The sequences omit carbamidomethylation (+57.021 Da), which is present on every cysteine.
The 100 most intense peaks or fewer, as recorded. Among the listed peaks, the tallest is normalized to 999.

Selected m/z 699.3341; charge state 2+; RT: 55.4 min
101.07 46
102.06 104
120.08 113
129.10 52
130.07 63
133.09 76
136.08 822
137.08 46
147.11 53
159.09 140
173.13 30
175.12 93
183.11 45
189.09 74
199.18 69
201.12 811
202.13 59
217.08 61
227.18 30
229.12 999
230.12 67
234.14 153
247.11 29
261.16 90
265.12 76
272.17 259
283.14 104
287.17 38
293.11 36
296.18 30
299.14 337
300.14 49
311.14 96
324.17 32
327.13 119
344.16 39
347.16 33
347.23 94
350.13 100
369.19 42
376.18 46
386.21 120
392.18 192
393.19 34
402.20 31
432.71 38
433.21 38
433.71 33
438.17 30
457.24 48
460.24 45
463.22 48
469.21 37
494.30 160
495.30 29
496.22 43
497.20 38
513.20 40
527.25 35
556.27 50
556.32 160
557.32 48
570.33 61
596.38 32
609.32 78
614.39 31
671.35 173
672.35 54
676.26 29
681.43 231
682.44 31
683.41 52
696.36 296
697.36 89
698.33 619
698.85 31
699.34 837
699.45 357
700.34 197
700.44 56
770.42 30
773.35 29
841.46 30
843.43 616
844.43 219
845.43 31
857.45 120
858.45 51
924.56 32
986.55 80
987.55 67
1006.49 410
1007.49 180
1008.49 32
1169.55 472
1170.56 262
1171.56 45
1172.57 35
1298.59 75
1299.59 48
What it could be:
1. VEYYFSDFLSK (confidence 99%)
Formula: C68H92N12O20 | Calculated mass: 1396.6551 Da | Mass error: -1.0 ppm | Backbone bonds with an ion: 10 of 10 | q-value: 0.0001 | From protein: Slr6012 protein (slr6012, Q6YRT3) | Residues: 506-516
Annotated peaks: 102.06 is imm E, 120.08 is imm F, 129.10 is y1-H2O, 136.08 is imm Y, 137.08 is imm Y M+1, 147.11 is y1, 201.12 is a2, 202.13 is a2 M+1, 229.12 is b2, 230.12 is b2 M+1, 234.14 is y2, 265.12 is int(EY-CO), 283.14 is int(YF-CO), 293.11 is int(EY), 299.14 is int(YY-CO), 300.14 is int(YY-CO) M+1, 311.14 is int(YF), 327.13 is int(YY), 347.23 is y3, 350.13 is int(FSD), 376.18 is int(DFL), 392.18 is b3, 393.19 is b3 M+1, 463.22 is int(SDFL), 494.30 is y4, 495.30 is y4 M+1, 497.20 is int(FSDF), 513.20 is int(YFSD), 609.32 is y5, 696.36 is y6, 697.36 is y6 M+1, 699.34 is precursor++, 843.43 is y7, 844.43 is y7 M+1, 845.43 is y7 M+2, 1006.49 is y8, 1007.49 is y8 M+1, 1008.49 is y8 M+2, 1169.55 is y9, 1170.56 is y9 M+1, 1171.56 is y9 M+2, 1298.59 is y10, 1299.59 is y10 M+1

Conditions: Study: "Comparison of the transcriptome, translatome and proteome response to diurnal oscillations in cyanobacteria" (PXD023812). The biological source of the sample is Synechocystis sp. PCC 6803 substr. GT-I. Experimental condition: strain: PCC 6803 substrain GT-I; material: cells; medium: BG-11; setting: turbidostat photobioreactor, artificial day-night light regime, 7% CO2. Cleavage enzyme: trypsin. The instrument was Q Exactive HF, and the fragmentation method was HCD.